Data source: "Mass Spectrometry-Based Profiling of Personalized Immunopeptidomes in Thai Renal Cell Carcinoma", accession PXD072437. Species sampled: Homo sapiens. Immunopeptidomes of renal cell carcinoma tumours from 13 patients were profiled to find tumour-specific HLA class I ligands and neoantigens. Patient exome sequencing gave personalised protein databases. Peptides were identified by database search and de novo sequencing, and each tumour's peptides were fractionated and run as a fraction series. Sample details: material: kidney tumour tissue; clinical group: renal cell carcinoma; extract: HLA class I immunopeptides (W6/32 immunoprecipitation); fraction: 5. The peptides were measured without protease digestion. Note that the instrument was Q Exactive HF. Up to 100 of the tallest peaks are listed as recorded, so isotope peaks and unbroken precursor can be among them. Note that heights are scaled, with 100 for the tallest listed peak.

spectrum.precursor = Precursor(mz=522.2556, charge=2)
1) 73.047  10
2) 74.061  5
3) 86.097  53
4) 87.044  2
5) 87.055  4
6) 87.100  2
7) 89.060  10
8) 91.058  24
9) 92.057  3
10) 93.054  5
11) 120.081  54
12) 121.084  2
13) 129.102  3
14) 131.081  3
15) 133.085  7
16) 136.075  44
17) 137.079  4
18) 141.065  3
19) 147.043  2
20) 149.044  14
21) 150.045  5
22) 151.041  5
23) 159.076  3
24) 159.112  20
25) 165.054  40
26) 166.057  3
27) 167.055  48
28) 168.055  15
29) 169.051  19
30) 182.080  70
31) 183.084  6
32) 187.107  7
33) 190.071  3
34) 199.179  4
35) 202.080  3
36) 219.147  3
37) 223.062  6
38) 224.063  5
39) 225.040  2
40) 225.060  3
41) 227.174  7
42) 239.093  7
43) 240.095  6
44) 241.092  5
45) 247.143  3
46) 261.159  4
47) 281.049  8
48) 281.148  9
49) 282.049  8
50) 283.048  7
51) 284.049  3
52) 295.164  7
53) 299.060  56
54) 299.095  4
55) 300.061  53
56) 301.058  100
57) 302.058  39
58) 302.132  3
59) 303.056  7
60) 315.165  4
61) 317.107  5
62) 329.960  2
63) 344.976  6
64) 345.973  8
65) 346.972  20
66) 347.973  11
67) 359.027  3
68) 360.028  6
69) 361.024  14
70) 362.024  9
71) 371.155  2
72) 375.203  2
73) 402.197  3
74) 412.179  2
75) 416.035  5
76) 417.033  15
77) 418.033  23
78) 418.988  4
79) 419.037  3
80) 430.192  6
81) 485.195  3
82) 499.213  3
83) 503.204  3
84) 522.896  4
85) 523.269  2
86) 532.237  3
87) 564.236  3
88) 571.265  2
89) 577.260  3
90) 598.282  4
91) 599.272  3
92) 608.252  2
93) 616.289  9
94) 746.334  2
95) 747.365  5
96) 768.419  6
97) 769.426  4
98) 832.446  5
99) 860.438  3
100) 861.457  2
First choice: SVDSNLFVY
Probability: 0.99
Mods: none
Theoretical neutral mass: 1042.4971 Da
Precursor error: -0.5 ppm
Explained intensity: 30%
Bonds covered: 6 of 8
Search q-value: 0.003
Protein match: DmX-like protein 2 (DMXL2, Q8TDJ6)
Precursor neutral mass: 1042.497 Da
Peak identities:
182.08	y1
281.15	y2
187.11	b2
302.13	b3
503.20	b5
616.29	b6
371.16	b4-H2O
485.20	b5-H2O
598.28	b6-H2O
746.33	b7-NH3
159.11	a2
299.10	int(DSN-H2O)
315.17	int(SNL)
317.11	int(DSN)
375.20	int(NLF)
430.19	int(DSNL)
86.10	imm L/I
87.06	imm N
120.08	imm F
136.08	imm Y
87.10	imm L/I iso1
121.08	imm F iso1
137.08	imm Y iso1
183.08	y1 iso1